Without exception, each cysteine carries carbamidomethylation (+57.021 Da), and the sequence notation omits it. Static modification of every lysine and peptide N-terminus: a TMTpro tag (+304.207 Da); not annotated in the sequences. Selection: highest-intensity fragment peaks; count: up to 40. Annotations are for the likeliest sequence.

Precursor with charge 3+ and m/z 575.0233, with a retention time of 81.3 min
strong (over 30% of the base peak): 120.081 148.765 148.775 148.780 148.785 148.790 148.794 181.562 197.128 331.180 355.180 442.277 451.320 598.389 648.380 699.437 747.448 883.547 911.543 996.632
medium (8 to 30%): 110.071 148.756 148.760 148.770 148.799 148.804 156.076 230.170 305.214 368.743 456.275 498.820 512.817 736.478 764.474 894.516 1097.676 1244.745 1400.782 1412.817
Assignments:
451.32 → y1
598.39 → y2
699.44 → y3
764.47 → b4
911.54 → b5
456.28 → b5²⁺
512.82 → b6²⁺
1244.75 → y8-H2O
648.38 → b3-NH3
747.45 → b4-NH3
894.52 → b5-NH3
736.48 → a4
883.55 → a5
120.08 → F immonium
305.21 → intact tag
Best hit: RGFVFITFK
Probability: 0.99
Also possible: -
Elemental formula: C72[13C]14H133N15[15N]4O17; Theoretical neutral mass: 1722.0478 Da; Bond coverage: 5 of 8; Source protein: Heterogeneous nuclear ribonucleoprotein A/B (HNRNPAB, Q99729)

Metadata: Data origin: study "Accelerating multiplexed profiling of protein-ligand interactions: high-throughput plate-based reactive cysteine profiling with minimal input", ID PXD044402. The sample material stems from Homo sapiens. Recorded for this sample: strain: HEK293T; material: cell lysate; extract: DBIA-labelled cysteine peptides, streptavidin enrichment. The enzyme used for digestion was trypsin. Precursors were fragmented using HCD; instrument: Orbitrap Eclipse.